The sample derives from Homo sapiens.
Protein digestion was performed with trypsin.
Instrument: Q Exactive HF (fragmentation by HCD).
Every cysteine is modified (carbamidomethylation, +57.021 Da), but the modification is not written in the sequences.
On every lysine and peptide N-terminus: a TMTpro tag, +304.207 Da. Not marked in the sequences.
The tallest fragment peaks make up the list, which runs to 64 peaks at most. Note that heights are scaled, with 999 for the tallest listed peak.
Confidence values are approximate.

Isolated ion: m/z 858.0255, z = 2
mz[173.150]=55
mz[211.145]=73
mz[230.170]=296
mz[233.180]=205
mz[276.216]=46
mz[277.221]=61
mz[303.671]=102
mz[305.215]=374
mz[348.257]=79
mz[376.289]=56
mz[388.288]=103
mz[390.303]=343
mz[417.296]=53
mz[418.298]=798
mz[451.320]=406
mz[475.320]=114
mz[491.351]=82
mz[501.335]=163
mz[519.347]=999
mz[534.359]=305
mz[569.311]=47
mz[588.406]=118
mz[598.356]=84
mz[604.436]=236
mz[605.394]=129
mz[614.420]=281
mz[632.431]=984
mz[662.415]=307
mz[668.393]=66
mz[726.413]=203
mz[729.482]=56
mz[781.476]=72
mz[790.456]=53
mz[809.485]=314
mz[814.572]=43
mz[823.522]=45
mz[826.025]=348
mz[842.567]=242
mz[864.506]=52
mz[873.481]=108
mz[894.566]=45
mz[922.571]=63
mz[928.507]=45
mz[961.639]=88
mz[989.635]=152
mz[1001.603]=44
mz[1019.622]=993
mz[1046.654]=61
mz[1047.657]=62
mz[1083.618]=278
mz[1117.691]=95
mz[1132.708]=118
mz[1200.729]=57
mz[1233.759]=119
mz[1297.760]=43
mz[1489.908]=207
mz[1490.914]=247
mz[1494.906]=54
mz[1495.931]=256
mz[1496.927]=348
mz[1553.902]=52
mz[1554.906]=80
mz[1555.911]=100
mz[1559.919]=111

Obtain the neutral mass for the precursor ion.
1714.036 Da, calculated as (m/z − 1.00728) × 2.

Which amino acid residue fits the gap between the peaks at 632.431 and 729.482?
It works out to 97.051, which fits proline (P) (residue mass 97.053).

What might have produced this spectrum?
LTLPLFGAM[+15.9949]K 0.99

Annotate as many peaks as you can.
internal-LP = 211.145; intact tag = 305.215; a1+ = 390.303; b1+ = 418.298; y1+ = 451.320; a2+ = 491.351; b2-H2O+ = 501.335; b2+ = 519.347; y2-CH4SO+ = 534.359; y2+ = 598.356; a3+ = 604.436; y3-CH4SO+ = 605.394; b3-H2O+ = 614.420; b3+ = 632.431; y4-CH4SO+ = 662.415; y4+ = 726.413; b4+ = 729.482; y5-CH4SO+ = 809.485; a5+ = 814.572; precursor-CH4SO++ = 826.025; b5+ = 842.567; y5+ = 873.481; y6-CH4SO+ = 922.571; a6+ = 961.639; b6+ = 989.635; y7-CH4SO+ = 1019.622; b7+ = 1046.654; b7+ M+1 = 1047.657; y7+ = 1083.618; b8+ = 1117.691; y8-CH4SO+ = 1132.708; b9-CH4SO+ = 1200.729; y9-CH4SO+ = 1233.759; y9+ = 1297.760